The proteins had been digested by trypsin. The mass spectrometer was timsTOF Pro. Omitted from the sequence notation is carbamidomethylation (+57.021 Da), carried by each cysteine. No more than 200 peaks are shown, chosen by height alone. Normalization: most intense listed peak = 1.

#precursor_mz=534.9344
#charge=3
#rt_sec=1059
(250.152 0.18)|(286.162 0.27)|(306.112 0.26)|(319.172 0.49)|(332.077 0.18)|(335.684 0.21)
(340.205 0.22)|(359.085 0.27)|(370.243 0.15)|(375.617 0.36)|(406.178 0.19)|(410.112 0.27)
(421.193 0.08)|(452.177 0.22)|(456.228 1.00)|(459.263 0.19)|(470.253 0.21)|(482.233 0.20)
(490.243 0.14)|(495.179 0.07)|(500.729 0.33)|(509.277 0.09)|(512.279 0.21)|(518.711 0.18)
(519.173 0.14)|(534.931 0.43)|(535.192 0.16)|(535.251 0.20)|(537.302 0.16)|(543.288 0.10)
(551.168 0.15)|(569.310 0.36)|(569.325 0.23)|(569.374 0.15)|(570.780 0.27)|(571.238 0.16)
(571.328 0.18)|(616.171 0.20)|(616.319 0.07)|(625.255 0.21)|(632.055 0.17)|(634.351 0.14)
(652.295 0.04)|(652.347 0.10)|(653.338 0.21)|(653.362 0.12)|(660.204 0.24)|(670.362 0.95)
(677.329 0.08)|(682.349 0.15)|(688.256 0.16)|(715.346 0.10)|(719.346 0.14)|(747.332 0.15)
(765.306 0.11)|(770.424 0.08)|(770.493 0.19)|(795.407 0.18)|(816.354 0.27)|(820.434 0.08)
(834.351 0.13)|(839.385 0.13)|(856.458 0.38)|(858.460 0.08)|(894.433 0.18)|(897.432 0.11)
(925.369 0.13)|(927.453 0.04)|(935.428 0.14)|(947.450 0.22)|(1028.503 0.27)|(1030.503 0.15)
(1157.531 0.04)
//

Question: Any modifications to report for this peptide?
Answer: No modifications to list.

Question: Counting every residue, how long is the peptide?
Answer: The peptide has 15 residues.

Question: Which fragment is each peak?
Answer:
| m/z | ion |
|---|---|
| 319.172 | y3 |
| 456.228 | y4 |
| 569.310 | y5 |
| 670.362 | y6 |
| 335.684 | y6(2+) |
| 856.458 | y8 |
| 1028.503 | y10 |
| 1157.531 | y11 |
| 747.332 | b7 |
| 834.351 | b8 |
| 652.347 | y6-H2O |
| 653.338 | y6-NH3 |
| 816.354 | b8-H2O |
| 677.329 | b13-H2O(2+) |
| 534.931 | precursor(3+) |

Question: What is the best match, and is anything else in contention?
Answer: KSVMEGDSVTLHSGR (0.99)